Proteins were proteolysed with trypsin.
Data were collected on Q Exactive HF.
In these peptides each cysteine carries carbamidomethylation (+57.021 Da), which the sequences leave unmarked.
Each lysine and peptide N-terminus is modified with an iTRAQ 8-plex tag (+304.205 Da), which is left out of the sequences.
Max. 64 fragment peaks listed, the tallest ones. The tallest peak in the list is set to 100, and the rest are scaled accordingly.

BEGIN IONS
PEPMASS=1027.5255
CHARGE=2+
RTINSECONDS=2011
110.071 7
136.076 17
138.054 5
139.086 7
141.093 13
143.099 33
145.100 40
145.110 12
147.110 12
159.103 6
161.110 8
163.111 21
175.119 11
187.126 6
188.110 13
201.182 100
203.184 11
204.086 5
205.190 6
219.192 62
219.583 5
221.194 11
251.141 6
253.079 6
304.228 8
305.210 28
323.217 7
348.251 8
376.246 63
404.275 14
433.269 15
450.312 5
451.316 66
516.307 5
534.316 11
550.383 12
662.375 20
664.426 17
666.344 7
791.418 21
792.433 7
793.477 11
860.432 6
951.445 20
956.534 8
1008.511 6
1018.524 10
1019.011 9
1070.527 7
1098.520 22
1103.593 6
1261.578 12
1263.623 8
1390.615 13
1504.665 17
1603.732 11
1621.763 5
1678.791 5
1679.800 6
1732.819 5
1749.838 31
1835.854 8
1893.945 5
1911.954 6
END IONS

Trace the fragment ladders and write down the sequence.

A precursor at m/z 1027.5255 with charge 2+ means a neutral mass of 2053.036 Da.

y series, read from the C-terminus, beginning at water plus a proton (19.018):
y1 451.316: +432.298 = K(+304.21)
y2 550.383: +99.067 = V
y3 664.426: +114.043 = N
y4 793.477: +129.051 = E
y5 956.534: +163.057 = Y
y6 1103.593: +147.059 = F
y7 1263.623: +160.030 = C(+57.02)
y? 1621.763: +358.140 = residues left unassigned
y? 1678.791: +57.028 = G
Step from the final y ion to the whole peptide (MH+): 375.25 = A with the terminal +304.21

b series from the N-terminal end, starting value H+ (1.007):
b1 376.246: +375.239 = A with the terminal +304.21
b2 433.269: +57.023 = G
b3 534.316: +101.047 = T
b4 662.375: +128.059 = Q
b5 791.418: +129.043 = E
b6 951.445: +160.027 = C(+57.02)
b7 1098.520: +147.075 = F
b8 1261.578: +163.058 = Y
b9 1390.615: +129.037 = E
b10 1504.665: +114.050 = N
b11 1603.732: +99.067 = V
Last b ion to whole peptide (MH+, less water): 432.30 = K(+304.21)

The assignment is AGTQECFYENVK, and calculation gives its mass as 2053.040 Da.

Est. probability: 0.99
Annotated peaks: imm. Y = 136.076, tag ion = 305.210, a1 = 348.251, b1 = 376.246, b2 = 433.269, y1 = 451.316, b3-18 = 516.307, b3 = 534.316, y2 = 550.383, b4 = 662.375, y3 = 664.426, b5 = 791.418, y4 = 793.477, b6 = 951.445, y5 = 956.534, precursor-18^2 = 1018.524, precursor-17^2 = 1019.011, b7 = 1098.520, y6 = 1103.593, b8 = 1261.578, y7 = 1263.623, b9 = 1390.615, b10 = 1504.665, b11 = 1603.732, y10 = 1621.763, y11 = 1678.791, y11 isotope = 1679.800